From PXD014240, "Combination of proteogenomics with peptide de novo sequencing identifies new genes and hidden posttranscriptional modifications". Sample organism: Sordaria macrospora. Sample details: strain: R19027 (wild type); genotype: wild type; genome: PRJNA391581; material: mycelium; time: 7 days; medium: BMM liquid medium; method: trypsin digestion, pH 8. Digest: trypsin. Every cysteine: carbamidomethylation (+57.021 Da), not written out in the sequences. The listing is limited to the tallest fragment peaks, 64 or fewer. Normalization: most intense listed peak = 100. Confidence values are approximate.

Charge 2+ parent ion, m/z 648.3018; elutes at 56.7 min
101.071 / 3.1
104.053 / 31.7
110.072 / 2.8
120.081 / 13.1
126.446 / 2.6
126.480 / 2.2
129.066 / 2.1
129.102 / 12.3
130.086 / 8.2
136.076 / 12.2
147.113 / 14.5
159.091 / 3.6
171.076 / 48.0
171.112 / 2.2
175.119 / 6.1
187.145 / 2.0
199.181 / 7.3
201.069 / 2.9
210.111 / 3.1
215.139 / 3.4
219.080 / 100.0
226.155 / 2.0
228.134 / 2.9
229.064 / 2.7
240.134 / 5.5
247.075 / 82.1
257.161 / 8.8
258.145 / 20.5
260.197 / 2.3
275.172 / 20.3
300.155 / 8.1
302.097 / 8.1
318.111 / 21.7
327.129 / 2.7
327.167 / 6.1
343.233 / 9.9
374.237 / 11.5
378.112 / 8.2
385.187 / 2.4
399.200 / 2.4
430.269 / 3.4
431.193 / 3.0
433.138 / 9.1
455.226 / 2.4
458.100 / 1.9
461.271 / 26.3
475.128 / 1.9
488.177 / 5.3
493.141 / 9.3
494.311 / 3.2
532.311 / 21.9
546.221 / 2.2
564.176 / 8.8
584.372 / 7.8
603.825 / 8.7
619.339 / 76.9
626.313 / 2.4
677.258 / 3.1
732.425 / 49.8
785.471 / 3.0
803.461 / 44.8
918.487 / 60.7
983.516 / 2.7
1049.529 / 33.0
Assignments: y_1 +K 147.113, y_2 +Q 275.172, y_3 +V 374.237, y_4 +S 461.271, y_5 +A 532.311, y_6 +S 619.339, y_7 +L 732.425, y_8 +A 803.461, y_9 +D 918.487, y_10 +M 1049.529, b_2 +DM 247.075, b_3 +M 378.112, b_4 +D 493.141, b_5 +A 564.176, b_6 +L 677.258, y_1-18 129.102, y_1-17 130.086, y_2-18 257.161, y_2-17 258.145, b_2-18 229.064, b_4-18 475.128, a_2 219.080, int. VQ 228.134, int. DAL 300.155, int. MDA 318.111, int. MDAL 431.193, immonium Q 101.071, immonium M 104.053
Shortlist:
1. DMMDALSASVQK [99%]
Formula: C52H90N14O20S2 | Precursor error: -0.5 ppm | Explained intensity: 77% | Cleavages seen: 10 of 11 | From protein: Uncharacterized protein (SMACR_06561, A0A8S8ZXB7) | Protein positions: 268-279 | Taxon: Sordaria macrospora | Measured neutral mass: 1294.589 Da | Order not shown by the fragments: D1-M2